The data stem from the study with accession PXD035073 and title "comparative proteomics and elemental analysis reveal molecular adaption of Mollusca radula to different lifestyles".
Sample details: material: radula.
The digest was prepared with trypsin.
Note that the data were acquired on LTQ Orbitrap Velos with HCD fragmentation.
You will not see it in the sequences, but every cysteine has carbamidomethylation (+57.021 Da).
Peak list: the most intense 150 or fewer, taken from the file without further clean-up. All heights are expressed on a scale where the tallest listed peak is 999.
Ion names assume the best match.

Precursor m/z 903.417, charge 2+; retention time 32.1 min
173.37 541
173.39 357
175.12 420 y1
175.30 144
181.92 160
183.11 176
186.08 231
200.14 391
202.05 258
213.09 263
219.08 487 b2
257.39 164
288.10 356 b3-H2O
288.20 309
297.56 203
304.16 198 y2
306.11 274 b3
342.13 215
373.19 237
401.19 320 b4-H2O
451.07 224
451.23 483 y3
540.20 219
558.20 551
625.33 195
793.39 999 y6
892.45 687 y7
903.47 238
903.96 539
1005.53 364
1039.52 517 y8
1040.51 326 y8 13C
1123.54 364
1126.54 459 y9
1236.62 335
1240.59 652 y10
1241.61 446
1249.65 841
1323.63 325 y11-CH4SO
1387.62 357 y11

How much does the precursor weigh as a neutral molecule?
It comes to 1804.819 Da, via (m/z − 1.00728) × 2.

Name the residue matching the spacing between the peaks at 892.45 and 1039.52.
For a gap of 147.07, the match is phenylalanine (F), with residue mass 147.07.

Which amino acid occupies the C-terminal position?
It is arginine (R).

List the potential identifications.
AM(+15.99)SIM(+15.99)NSFVNDLFER, probability 0.99

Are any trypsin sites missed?
No, none.

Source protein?
Histone H2B (A0A8R2AH10), residues 61 to 75 (other genes whose proteins hold it: 3).

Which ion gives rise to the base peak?
m/z 793.39 is assigned as y6, that is, the last 6 residues (NDLFER), charge 1+.

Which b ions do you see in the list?
b2 and b3.